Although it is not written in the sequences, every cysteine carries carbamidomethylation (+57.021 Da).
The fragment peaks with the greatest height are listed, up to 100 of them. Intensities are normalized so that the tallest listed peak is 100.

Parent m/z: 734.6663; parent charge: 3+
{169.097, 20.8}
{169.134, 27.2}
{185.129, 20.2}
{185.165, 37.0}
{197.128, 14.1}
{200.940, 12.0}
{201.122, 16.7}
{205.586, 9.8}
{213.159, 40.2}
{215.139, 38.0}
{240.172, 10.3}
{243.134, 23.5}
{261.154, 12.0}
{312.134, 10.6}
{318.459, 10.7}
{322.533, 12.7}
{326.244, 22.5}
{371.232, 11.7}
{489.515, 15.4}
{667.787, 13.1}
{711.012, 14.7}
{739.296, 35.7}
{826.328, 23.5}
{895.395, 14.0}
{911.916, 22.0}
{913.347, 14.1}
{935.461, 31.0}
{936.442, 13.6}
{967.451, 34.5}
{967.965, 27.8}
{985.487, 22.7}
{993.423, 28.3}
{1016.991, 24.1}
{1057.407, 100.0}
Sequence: VILATDGDFNVGSSSNSDM(+15.99)EK, probability 90%
Modifications: oxidation on M19 | Elemental formula: C90H144N24O38S | Monoisotopic mass: 2200.9794 Da | Precursor mass error: -1.1 ppm | Share of listed intensity explained: 35% | Backbone bonds with an ion: 6 of 20 | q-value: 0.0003
Matched peaks:
y10: 1057.407
b2: 213.159
a2: 185.165
y6: 739.296
y7: 826.328
b3: 326.244
y8: 913.347

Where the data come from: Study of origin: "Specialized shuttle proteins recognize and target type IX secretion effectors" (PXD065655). Organism: Flavobacterium johnsoniae. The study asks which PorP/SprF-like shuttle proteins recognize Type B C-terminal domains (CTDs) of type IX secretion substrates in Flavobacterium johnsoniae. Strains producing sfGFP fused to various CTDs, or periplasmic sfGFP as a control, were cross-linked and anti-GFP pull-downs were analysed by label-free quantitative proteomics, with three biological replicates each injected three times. The sample: strain: CJ1827 (streptomycin-resistant derivative of ATCC 17061); material: cell lysate; medium: Casitone Yeast Extract (CYE); extract: anti-GFP co-immunoprecipitation after DSSO cross-linking. Enzymatic digestion was performed using trypsin. Note that the instrument was Q Exactive Plus. Fragments with a clear isotope pattern were recalculated as singly charged ions.